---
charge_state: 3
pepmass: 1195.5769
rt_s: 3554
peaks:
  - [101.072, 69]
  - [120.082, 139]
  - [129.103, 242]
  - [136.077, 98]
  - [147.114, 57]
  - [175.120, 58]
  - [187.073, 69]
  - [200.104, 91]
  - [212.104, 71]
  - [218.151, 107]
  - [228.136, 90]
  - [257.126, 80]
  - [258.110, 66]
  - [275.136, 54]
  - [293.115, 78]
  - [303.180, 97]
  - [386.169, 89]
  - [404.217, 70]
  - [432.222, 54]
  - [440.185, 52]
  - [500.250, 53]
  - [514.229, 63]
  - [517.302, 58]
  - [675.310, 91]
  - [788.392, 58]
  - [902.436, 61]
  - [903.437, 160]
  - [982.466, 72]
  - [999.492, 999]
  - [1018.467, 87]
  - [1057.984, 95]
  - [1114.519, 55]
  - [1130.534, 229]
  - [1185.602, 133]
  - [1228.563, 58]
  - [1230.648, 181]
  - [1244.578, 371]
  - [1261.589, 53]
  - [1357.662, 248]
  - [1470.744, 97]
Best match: ADAQQNKFN(+0.98)KDQQSAFYEILNMPNLNEEQR
Assignment confidence: 85%
Close rivals: ADAQQN(+0.98)KFNKDQQSAFYEILNMPNLNEEQR [10%]
Localization is not certain.
Calculated monoisotopic mass: 3583.6638 Da; Mass error: +12.6 ppm; Matched intensity: 81%; Cleavages seen: 18 of 29; Protein's organism: Staphylococcus aureus
Peak labels for the first candidate: 175.120 y1, 303.180 y2, 432.222 y3, 675.310 y5, 788.392 y6, 902.436 y7, 999.492 y8, 500.250 y8²⁺, 1130.534 y9, 1244.578 y10, 1357.662 y11, 1470.744 y12, 187.073 b2, 258.110 b3, 386.169 b4, 514.229 b5, 903.437 b8, 1018.467 b9, 1261.589 b11, 1057.984 b18²⁺, 1114.519 b19²⁺, 982.466 y8-NH3, 200.104 int. AQ, 212.104 int. PN, 228.136 int. LN, 257.126 int. QQ, 293.115 int. YE, 440.185 int. FYE, 101.072 imm Q, 120.082 imm F, 136.077 imm Y

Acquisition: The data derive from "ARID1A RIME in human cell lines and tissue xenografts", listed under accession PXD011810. The sample was prepared from Homo sapiens. The study identifies chromatin-bound proteins interacting with ARID1A, BRG1 and estrogen receptor alpha in MCF7 breast cancer cells, and with estrogen receptor alpha in ER-positive patient-derived xenografts, using RIME (rapid immunoprecipitation mass spectrometry of endogenous proteins). IgG pull-downs serve as controls, and xenograft samples were quantified by TMT-multiplexed qPLEX-RIME. Experimental condition: treatment: BRG1 immunoprecipitation; extract: chromatin-bound proteins (RIME); method: Q Exactive HF, data-dependent MS2, label-free. Peptides were produced with trypsin as the protease. Note that fragmentation was by HCD.